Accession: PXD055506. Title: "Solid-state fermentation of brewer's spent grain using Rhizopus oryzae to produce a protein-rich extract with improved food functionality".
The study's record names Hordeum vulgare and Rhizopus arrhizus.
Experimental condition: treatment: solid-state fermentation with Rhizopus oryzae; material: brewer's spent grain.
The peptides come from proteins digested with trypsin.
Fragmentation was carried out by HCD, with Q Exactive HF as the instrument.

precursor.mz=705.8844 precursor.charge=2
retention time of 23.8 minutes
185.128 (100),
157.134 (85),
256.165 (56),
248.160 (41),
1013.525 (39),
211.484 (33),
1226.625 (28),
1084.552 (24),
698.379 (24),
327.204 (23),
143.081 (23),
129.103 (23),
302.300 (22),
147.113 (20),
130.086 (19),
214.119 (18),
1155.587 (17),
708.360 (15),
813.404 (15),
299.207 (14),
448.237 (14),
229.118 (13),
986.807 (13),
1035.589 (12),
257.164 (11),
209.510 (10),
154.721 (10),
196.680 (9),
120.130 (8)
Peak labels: y1-H2O = 129.103, y1-NH3 = 130.086, int AA = 143.081, y1 = 147.113, a2 = 157.134, b2 = 185.128, int AAA = 214.119, int ID = 229.118, y2 = 248.160, b3 = 256.165, a4 = 299.207, b4 = 327.204, y4 = 448.237, y6 = 698.379, y7 = 813.404, y9 = 1013.525, y10 = 1084.552, y11 = 1155.587, y12 = 1226.625
ID: ALAAASIDHLAETK
Confidence: 99%
PTMs: none
Calculated monoisotopic mass: 1409.7514 Da
Error: +2.0 ppm
Explained intensity: 81%
Cleavages seen: 9 of 13
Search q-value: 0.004
Neutral mass: 1409.754 Da
Residues whose order the peaks leave open: A1-L2, S6-I7, H9-L10, A11-E12